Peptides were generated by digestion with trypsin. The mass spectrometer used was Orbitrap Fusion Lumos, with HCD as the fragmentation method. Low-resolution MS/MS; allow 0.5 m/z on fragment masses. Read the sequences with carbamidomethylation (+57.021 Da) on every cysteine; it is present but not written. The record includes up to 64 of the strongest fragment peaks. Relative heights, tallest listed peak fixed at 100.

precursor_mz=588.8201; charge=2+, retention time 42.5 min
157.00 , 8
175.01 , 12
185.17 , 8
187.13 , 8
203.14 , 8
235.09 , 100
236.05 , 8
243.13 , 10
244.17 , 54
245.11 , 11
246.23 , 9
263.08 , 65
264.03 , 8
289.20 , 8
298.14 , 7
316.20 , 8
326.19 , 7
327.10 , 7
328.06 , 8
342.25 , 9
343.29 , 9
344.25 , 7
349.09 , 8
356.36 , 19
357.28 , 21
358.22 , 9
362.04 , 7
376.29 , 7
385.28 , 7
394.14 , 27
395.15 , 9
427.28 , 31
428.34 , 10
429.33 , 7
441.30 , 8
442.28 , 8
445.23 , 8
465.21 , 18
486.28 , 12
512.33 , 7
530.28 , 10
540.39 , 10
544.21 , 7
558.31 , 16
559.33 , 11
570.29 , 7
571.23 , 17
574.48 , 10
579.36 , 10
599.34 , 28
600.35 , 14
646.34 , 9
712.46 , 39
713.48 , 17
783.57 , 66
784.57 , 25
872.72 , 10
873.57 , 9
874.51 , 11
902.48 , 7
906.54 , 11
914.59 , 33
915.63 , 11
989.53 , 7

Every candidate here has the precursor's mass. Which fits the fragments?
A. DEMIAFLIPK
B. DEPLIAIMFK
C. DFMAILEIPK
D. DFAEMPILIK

Choice C, DFMAILEIPK. Compare the matched b and y ions: 5 for A, 3 for B, 11 for C and 4 for D.

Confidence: high
Ions assigned:
  235.09 a2
  244.17 y2
  263.08 b2
  357.28 y3
  394.14 b3
  395.15 b3 iso1
  465.21 b4
  486.28 y4
  599.34 y5
  600.35 y5 iso1
  712.46 y6
  713.48 y6 iso1
  783.57 y7
  784.57 y7 iso1
  914.59 y8
  915.63 y8 iso1